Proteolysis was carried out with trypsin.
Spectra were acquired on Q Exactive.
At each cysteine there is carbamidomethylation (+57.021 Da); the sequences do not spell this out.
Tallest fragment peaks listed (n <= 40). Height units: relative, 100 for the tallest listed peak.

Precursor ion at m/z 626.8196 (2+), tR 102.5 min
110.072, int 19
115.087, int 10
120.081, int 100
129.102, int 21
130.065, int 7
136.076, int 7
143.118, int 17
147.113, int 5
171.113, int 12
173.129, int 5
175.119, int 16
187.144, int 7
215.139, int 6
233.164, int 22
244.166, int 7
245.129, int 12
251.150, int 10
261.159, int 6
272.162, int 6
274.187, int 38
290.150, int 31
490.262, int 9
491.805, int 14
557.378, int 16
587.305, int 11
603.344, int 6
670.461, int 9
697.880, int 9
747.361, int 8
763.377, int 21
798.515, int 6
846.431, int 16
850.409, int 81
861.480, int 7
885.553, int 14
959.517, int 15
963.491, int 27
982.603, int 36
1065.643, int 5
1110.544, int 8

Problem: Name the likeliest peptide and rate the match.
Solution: AAFLSCLTDVR (confident)

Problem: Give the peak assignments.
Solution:
| m/z | ion |
|---|---|
| 175.12 | y_1 |
| 274.19 | y_2 |
| 603.34 | y_5 |
| 850.41 | y_7 |
| 963.49 | y_8 |
| 1110.54 | y_9 |
| 290.15 | b_3 |
| 490.26 | b_5 |
| 763.38 | b_7 |
| 115.09 | a_2 |
| 187.14 | int(LT-CO) |
| 215.14 | int(LT) |
| 233.16 | int(FL-CO) |
| 261.16 | int(FL) |
| 120.08 | imm(F) |